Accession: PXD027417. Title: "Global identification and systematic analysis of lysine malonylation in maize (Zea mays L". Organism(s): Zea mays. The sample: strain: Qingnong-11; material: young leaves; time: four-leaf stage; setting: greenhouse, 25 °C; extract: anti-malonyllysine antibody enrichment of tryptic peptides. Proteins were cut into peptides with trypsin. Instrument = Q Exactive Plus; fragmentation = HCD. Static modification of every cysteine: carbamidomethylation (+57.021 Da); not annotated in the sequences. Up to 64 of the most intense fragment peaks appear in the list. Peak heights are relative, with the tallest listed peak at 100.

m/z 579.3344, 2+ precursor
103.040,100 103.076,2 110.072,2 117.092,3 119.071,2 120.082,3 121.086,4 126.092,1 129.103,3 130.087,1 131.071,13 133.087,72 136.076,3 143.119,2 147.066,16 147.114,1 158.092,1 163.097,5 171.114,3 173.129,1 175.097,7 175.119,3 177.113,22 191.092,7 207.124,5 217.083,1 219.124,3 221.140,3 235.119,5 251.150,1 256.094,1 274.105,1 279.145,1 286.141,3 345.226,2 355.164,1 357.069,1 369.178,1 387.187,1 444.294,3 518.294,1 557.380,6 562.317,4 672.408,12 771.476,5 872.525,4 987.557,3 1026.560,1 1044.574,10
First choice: IGDTVDIVGIR
Chance of being right: 0.99
Modifications: none
Share of listed intensity explained: 17%
Cleavages seen: 9 of 10
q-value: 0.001
Precursor neutral mass: 1156.654 Da
Stretches of unproven order: G9-I10
Marked peaks: 672.408 = y6, 1044.574 = y10, 557.380 = y5, 771.476 = y7, 872.525 = y8, 444.294 = y4, 175.119 = y1, 171.114 = b2, 987.557 = y9, 286.141 = b3, 345.226 = y3, 143.119 = a2, 1026.560 = y10-H2O, 369.178 = b4-H2O, 158.092 = y1-NH3, 387.187 = b4